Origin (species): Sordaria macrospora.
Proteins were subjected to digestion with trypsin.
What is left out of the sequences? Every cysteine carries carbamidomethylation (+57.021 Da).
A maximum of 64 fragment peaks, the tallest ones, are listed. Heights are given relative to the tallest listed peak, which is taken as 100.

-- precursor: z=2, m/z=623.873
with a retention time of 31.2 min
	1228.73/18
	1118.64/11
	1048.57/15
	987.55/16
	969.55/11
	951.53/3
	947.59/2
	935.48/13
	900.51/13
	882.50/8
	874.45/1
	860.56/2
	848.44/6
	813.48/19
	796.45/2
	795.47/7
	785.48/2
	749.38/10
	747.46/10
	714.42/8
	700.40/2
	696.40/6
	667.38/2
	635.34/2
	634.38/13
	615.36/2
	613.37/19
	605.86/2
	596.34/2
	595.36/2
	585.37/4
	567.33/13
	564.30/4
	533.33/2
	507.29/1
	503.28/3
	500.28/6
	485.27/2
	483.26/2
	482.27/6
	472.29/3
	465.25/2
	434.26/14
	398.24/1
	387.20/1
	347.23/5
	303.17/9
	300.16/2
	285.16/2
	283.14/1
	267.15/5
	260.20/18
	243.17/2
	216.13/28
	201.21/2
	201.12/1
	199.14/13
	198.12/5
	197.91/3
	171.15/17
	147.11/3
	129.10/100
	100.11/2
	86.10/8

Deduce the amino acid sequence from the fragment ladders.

The precursor ion (m/z 623.873, charge 2+) has a neutral mass of 1245.731 Da.

Reading from the C-terminal end, the y series starts at water plus a proton (19.018):
y2 260.20: +241.18 = maybe K + L/I; order not shown
y3 347.23: +87.03 = S
y4 434.26: +87.03 = S
y5 533.33: +99.07 = V
y6 634.38: +101.05 = T
y7 747.46: +113.08 = L/I
y8 860.56: +113.10 = L/I
y9 947.59: +87.03 = S
y11 1118.64: +171.05 = maybe G + N; order not shown
Last y ion to MH+: 128.10 = K

For the b series, read from the N-terminus and start from a proton (1.007):
b ion 300.16: +299.15 = maybe L/I + W; order not shown
b ion 387.20: +87.04 = S
b ion 500.28: +113.08 = L/I
b ion 613.37: +113.09 = L/I
b ion 714.42: +101.05 = T
b ion 813.48: +99.06 = V
b ion 900.51: +87.03 = S
b ion 987.55: +87.04 = S
From the last b ion to the whole peptide (MH+, less water): 241.18 = maybe K + L/I; order not shown

Combined: K[171.05]SLLTVSS[241.18]. These steps give only the mass of each gap. I and L are not distinguished.

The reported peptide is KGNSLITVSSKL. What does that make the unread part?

Gap 171.05 -> GN (171.064)
Gap 241.18 -> KL (241.179)
Its calculated mass is 1245.729 Da, and the precursor gives 1245.731.

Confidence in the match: 99%
Explained peaks:
260.20,y2+
347.23,y3+
434.26,y4+
533.33,y5+
634.38,y6+
747.46,y7+
860.56,y8+
947.59,y9+
1118.64,y11+
300.16,b3+
387.20,b4+
500.28,b5+
613.37,b6+
714.42,b7+
813.48,b8+
900.51,b9+
987.55,b10+
243.17,y2-NH3+
283.14,b3-NH3+
482.27,b5-H2O+
483.26,b5-NH3+
595.36,b6-H2O+
596.34,b6-NH3+
696.40,b7-H2O+
795.47,b8-H2O+
796.45,b8-NH3+
398.24,b8-H2O++
882.50,b9-H2O+
969.55,b10-H2O+
485.27,b10-H2O++
472.29,a5+
585.37,a6+
615.36,p-NH3++
198.12,int SK-H2O
201.12,int SL
216.13,int SK
285.16,int SSK-H2O
303.17,int SSK
86.10,immonium L/I
Probably mixed in: VVLSVNAGSSSVK, charge 2, m/z 623.85; its peaks: y1+ 147.11, b2+ 199.14, y6+ 564.30, y7+ 635.34, y8+ 749.38, y9+ 848.44, y10+ 935.48, y11+ 1048.57